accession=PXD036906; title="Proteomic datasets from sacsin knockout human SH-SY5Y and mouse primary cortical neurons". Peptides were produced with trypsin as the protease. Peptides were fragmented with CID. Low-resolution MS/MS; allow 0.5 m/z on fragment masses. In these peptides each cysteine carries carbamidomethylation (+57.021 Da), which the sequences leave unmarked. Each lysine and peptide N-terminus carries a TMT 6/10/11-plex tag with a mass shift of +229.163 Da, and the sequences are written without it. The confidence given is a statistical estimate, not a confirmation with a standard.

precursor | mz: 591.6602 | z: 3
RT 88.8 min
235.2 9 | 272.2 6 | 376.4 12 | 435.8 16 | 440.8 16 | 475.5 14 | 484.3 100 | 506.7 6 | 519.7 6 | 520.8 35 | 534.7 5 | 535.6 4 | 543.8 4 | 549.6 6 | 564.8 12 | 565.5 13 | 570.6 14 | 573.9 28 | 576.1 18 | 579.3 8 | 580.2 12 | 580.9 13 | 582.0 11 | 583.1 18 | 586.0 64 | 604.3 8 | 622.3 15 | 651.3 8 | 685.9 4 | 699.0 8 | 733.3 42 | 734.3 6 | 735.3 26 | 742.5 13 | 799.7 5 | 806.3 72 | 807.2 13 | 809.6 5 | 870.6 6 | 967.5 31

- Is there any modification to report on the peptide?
  Negative.

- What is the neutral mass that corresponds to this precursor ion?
  Computed: 1771.959 Da. Method: (m/z − 1.00728) × 3.

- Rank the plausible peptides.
  FSASLAPHFNSLPR
Assignment confidence: 99%

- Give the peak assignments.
  y2	272.2
y6	733.3
y7(2+)	435.8
y8	967.5
y8(2+)	484.3
y9(2+)	519.7
y10(2+)	576.1
y13(2+)	699.0
b4	622.3
b5	735.3
b6	806.3
b8(2+)	520.8
b10(2+)	651.3
b13(2+)	799.7
b4-H2O	604.3
b11-H2O(2+)	685.9
b12-H2O(2+)	742.5
y6+i	734.3
b6+i	807.2

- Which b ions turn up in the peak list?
  b4, b5, b6, b8, b10 and b13.

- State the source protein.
  Thioredoxin domain-containing protein 15 (Txndc15, Q6P6J9), residues 206 to 219.